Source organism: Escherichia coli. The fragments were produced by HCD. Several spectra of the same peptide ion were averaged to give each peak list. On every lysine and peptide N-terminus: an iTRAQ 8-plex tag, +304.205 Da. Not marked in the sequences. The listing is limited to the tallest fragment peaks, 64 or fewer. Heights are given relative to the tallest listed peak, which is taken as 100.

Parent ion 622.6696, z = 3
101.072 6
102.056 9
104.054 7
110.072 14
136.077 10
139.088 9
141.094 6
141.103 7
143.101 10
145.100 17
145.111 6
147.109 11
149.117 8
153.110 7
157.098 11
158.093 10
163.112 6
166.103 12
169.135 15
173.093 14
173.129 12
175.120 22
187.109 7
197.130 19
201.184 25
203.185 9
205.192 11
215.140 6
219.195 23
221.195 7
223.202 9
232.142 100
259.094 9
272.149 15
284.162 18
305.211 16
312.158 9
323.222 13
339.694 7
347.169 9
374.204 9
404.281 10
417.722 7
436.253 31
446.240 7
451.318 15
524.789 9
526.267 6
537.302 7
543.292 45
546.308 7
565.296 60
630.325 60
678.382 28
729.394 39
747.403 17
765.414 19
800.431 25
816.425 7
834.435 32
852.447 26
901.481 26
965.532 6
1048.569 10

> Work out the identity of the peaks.
Imm-E	102.056
Imm-M	104.054
int. TA-CO	145.100
y1-NH3	158.093
int. PV-CO	169.135
int. TA	173.093
y1	175.120
int. VS	187.109
int. PV	197.130
int. LT	215.140
y2	232.142
y5++	272.149
int. VSP	284.162
cleaved tag	305.211
int. PVD	312.158
y3	347.169
b1	436.253
y4	446.240
y5-NH3	526.267
a2	537.302
y5	543.292
b2	565.296
y6	630.325
b3	678.382
y7	729.394
b4-H2O	747.403
b4	765.414
y8	800.431
b5-H2O	834.435
b5	852.447
y9	901.481
b6	965.532
b7-H2O	1048.569

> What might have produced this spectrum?
MELSSLTAVSPVDGR (near certain, 99%)